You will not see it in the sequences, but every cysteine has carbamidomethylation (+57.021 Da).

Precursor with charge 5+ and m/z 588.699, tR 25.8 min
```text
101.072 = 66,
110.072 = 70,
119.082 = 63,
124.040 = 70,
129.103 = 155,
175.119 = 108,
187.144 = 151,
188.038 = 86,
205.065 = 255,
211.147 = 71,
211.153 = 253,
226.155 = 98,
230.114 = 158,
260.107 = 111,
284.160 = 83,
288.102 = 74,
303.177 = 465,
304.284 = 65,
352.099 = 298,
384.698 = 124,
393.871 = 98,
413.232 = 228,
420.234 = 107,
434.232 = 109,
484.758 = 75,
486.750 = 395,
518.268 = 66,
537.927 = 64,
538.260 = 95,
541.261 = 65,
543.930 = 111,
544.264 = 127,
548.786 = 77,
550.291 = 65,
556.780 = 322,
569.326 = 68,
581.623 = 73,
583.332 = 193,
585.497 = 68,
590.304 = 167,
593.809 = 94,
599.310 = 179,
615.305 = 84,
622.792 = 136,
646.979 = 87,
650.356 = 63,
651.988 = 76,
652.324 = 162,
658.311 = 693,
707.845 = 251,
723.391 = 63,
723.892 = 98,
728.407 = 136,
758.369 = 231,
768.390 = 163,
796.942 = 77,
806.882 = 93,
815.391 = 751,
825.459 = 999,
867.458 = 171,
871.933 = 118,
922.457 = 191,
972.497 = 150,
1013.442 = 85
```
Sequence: KPKPDSDVTQTINTVAYHARPDSDQR
Confidence: 99%
Other contenders: nothing close
Taxon: Homo sapiens | Precursor neutral mass: 2938.459 Da | Order not fixed by the main ion series: K1-P2, K3-D7, H18-D24
Fragment matches:
m/z 101.07: immonium Q
m/z 110.07: immonium H
m/z 175.12: y1
m/z 226.16: b2
m/z 230.11: int(TQ)
m/z 303.18: y2
m/z 384.70: b7^2
m/z 434.23: b8^2
m/z 484.76: b9^2
m/z 541.26: y9^2
m/z 543.93: y14^3
m/z 544.26: y14^3 M+1
m/z 548.79: b10^2
m/z 581.62: y15^3
m/z 590.30: b11-H2O^2
m/z 599.31: b11^2
m/z 615.31: y16^3
m/z 622.79: y10^2
m/z 658.31: y11^2
m/z 707.85: y12^2
m/z 758.37: y13^2
m/z 768.39: b7
m/z 806.88: y14-NH3^2
m/z 815.39: y14^2
m/z 867.46: b8
m/z 871.93: y15^2
m/z 922.46: y16^2

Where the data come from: This one is from Homo sapiens. Sample details: strain: U2OS; material: cells; method: Q Exactive HF; fraction: F5. The protein sample was treated with trypsin for digestion. The data were collected using HCD fragmentation.